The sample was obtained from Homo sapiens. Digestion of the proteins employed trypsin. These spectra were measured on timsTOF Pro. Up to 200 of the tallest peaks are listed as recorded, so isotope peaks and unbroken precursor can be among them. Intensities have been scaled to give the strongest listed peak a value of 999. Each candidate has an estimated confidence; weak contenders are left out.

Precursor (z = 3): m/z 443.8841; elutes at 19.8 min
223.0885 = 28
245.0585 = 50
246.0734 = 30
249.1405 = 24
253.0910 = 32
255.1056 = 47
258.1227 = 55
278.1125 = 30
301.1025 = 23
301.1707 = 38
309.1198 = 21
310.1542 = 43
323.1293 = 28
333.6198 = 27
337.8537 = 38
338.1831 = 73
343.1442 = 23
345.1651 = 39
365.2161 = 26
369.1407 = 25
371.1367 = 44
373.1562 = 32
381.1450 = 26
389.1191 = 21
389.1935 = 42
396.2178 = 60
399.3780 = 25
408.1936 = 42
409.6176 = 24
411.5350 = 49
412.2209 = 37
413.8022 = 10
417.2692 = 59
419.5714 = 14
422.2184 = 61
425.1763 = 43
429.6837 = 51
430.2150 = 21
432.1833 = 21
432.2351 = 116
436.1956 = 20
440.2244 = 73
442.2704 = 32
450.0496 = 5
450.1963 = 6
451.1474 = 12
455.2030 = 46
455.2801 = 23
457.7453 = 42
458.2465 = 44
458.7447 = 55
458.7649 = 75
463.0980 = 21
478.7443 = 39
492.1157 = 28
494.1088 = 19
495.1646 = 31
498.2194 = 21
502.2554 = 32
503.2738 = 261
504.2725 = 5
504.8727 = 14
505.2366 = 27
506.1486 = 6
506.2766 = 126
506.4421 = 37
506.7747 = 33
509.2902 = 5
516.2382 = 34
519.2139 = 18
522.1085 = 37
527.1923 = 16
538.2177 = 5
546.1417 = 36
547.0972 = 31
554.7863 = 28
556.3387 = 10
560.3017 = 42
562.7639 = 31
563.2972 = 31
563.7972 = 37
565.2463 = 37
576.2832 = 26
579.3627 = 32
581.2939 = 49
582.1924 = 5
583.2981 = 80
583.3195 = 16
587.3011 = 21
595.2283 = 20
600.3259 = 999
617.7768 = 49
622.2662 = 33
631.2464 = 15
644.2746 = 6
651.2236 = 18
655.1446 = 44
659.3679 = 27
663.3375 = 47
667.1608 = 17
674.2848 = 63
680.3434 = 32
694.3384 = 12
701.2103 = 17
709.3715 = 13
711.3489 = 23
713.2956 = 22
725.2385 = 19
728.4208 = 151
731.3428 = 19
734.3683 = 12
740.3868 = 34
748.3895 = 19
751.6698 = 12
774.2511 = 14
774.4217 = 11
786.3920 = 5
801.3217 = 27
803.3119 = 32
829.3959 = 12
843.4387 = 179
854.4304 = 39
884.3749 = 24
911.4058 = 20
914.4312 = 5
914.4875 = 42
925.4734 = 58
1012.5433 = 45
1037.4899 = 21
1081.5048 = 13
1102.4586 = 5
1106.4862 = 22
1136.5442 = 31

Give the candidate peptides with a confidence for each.
#1 GM(ox)NPADKPAWAR, confident

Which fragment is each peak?
258.1227 internal AW, 337.8537 y9+++, 412.2209 internal PADK, 432.2351 y3, 457.7453 y8++, 458.2465 y8++ isotope, 503.2738 y4, 504.2725 y4 isotope, 506.2766 y9++, 506.7747 y9++ isotope, 554.7863 y10-NH3++, 563.2972 y10++, 563.7972 y10++ isotope, 583.2981 y5-NH3, 600.3259 y5, 713.2956 b7-NH3, 728.4208 y6, 843.4387 y7, 914.4875 y8